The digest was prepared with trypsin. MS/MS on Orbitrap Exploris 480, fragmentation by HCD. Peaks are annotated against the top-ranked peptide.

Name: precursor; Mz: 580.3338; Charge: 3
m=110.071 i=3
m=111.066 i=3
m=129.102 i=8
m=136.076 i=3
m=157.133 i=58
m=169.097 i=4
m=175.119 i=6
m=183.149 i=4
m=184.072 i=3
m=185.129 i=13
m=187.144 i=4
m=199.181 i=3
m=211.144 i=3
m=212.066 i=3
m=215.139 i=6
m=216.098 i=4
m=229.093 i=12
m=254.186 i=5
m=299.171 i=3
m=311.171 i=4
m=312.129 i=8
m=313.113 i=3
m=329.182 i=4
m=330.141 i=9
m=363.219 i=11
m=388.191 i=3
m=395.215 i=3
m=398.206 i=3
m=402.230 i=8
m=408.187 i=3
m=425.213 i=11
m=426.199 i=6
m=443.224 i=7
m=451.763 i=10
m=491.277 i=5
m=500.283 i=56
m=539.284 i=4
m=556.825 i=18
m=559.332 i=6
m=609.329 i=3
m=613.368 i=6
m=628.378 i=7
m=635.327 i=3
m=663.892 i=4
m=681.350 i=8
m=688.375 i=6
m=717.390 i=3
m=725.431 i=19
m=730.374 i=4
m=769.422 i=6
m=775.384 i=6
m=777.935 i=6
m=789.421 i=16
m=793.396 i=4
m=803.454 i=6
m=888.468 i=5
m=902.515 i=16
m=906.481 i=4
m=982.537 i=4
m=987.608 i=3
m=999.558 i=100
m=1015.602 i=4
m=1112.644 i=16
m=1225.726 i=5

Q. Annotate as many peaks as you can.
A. y8 at 999.56; a2 at 157.13; y8(2+) at 500.28; y9(2+) at 556.83; y6 at 789.42; y9 at 1112.64; y7 at 902.52; b2 at 185.13; internal NN at 229.09; internal NNT at 330.14; internal NNT-18 at 312.13; internal INNT at 443.22; y5 at 688.38; internal TL at 215.14; y13(2+) at 777.94; y1 at 175.12; y4 at 559.33; y10(2+) at 613.37; y13-17(2+) at 769.42; y8-18(2+) at 491.28; y10 at 1225.73; internal NTL at 329.18; internal LP-28 at 183.15; y11(2+) at 663.89; internal TL-28 at 187.14; internal NT at 216.10; y8-17 at 982.54; internal NTL-18 at 311.17; internal LP at 211.14; y6(2+) at 395.22; b3 at 299.17

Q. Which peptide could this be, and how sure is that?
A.
* AINNTLLPLTEQQKR, near certain

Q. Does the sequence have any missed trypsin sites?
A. Count: 1. Location: after K14.

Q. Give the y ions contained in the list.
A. y1, y4, y5, y6, y7, y8, y9, y10, y11 and y13.

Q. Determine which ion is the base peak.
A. Ion: y8. m/z: 999.558. Corresponds to the last 8 residues (PLTEQQKR), charge 1+.